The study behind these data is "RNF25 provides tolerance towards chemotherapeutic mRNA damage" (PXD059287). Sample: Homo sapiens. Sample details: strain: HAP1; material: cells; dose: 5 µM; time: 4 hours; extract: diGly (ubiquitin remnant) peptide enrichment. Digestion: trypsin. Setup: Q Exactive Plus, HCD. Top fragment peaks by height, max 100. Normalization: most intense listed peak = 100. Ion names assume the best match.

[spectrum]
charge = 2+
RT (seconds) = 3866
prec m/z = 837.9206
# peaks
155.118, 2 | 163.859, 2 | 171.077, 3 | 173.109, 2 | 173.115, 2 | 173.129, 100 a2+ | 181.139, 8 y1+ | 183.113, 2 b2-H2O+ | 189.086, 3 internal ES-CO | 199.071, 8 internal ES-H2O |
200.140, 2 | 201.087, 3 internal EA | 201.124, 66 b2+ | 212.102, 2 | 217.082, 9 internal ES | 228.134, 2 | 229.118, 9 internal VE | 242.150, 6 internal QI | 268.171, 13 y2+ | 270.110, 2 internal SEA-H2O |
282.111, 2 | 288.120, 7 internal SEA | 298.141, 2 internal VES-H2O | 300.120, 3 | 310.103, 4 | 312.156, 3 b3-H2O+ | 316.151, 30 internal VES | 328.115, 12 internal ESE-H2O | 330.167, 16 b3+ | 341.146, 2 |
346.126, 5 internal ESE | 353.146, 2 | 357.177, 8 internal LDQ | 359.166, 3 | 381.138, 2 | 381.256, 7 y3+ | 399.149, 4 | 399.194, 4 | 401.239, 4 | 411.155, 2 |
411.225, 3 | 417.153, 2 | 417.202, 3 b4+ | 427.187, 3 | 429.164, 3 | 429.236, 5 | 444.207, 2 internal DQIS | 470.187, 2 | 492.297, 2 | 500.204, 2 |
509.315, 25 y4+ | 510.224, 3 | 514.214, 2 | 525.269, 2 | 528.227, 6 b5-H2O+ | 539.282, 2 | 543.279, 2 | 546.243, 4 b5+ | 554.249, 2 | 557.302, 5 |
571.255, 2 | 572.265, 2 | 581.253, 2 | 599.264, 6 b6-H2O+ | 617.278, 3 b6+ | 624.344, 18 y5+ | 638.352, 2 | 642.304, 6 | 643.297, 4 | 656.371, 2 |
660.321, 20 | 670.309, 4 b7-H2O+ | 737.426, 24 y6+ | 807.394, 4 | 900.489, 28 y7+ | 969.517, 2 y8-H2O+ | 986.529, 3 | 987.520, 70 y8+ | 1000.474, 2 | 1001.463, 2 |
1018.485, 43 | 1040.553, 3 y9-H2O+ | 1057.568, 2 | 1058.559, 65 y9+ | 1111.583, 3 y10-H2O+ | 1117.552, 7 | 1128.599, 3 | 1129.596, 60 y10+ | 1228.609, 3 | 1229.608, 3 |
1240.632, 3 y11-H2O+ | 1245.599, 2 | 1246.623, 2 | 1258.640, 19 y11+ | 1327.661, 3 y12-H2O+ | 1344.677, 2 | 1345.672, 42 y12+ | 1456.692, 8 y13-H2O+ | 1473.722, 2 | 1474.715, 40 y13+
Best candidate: TVESEAASYLDQISR[Label:13C(6)] (prob. 99%)
Calculated monoisotopic mass: 1673.8204 Da | Matched intensity: 79% | Cleavages seen: 13 of 14 | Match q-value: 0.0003 | Protein: Proteasome activator complex subunit 3 (PSME3, P61289) | Residues: 167-181 | Species: Homo sapiens | Order not shown by the fragments: T1-V2